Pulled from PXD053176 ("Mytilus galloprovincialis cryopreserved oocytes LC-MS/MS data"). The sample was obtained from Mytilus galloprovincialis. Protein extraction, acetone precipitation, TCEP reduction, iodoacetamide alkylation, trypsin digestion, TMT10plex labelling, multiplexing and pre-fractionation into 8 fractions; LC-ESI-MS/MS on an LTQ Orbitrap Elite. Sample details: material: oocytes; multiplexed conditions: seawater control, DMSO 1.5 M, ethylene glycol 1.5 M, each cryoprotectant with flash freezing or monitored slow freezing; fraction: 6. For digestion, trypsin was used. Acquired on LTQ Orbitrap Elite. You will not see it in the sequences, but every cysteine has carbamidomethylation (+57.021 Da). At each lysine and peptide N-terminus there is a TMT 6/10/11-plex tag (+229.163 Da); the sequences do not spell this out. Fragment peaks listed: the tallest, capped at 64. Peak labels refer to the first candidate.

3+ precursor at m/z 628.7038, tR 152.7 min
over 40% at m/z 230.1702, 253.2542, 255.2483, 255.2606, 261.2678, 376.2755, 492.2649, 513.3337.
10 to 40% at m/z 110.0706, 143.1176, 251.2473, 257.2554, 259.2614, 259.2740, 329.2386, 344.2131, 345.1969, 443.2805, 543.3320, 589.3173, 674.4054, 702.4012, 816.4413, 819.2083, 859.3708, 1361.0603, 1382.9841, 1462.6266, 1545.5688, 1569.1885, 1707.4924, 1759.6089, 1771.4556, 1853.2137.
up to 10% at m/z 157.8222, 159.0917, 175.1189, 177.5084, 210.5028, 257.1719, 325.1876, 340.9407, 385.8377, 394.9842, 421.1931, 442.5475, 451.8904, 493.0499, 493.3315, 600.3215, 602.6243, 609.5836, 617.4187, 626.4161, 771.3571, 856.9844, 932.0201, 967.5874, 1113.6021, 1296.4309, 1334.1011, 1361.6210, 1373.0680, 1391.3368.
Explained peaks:
mz,ion
376.2755,y1
513.3337,y2
257.1719,y2^2
626.4161,y3
345.1969,b1
492.2649,b2
589.3173,b3
702.4012,b4
816.4413,b5
674.4054,a4
325.1876,internal-PLN
110.0706,Imm-H
230.1702,cleaved tag
Suggested sequence: DFPLNLTEVIHK
Probability correct: 99%
Modifications: only the fixed ones | Explained intensity: 33% | Protein: Uncharacterized protein (MGAL_10B055462, A0A8B6GZE3) | Residues the ladder does not order: L6-V9